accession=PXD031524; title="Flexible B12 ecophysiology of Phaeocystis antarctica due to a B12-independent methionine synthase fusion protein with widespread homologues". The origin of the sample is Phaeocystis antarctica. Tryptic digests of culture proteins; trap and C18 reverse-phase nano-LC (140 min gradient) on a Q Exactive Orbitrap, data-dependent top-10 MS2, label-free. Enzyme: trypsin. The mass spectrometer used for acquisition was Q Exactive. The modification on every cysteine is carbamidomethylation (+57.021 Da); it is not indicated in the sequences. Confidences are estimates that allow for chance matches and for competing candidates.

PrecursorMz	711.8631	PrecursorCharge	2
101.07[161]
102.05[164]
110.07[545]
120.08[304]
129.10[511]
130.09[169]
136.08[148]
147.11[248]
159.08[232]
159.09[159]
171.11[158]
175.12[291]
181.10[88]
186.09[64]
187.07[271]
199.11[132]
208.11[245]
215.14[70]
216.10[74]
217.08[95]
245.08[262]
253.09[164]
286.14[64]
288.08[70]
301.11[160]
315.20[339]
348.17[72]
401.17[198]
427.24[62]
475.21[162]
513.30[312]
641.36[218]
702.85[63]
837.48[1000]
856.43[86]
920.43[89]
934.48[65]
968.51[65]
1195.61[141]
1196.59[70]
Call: LGDDGQPVGAPTPAK
Posterior probability: 0.99
Alternative assignments: none close
Mods: none
Mass error: -2.4 ppm
Backbone bonds with an ion: 8 of 14
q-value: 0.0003
Source protein: Uncharacterized protein (PANT1444_LOCUS6113, A0A7S0HG97)
Residues: 229-243
Taxon: Phaeocystis antarctica
Ions assigned:
101.07[161] = immonium Q
102.05[164] = unassigned
110.07[545] = unassigned
120.08[304] = unassigned
129.10[511] = y1-18
130.09[169] = y1-17
136.08[148] = unassigned
147.11[248] = y1
159.08[232] = unassigned
159.09[159] = unassigned
171.11[158] = b2
175.12[291] = unassigned
181.10[88] = unassigned
186.09[64] = unassigned
187.07[271] = unassigned
199.11[132] = unassigned
208.11[245] = unassigned
215.14[70] = unassigned
216.10[74] = unassigned
217.08[95] = unassigned
245.08[262] = unassigned
253.09[164] = unassigned
286.14[64] = b3
288.08[70] = int. GDD
301.11[160] = int. DGQ
315.20[339] = y3
348.17[72] = unassigned
401.17[198] = b4
427.24[62] = unassigned
475.21[162] = unassigned
513.30[312] = y5
641.36[218] = y7
702.85[63] = prec-18(2+)
837.48[1000] = y9
856.43[86] = unassigned
920.43[89] = unassigned
934.48[65] = unassigned
968.51[65] = unassigned
1195.61[141] = unassigned
1196.59[70] = unassigned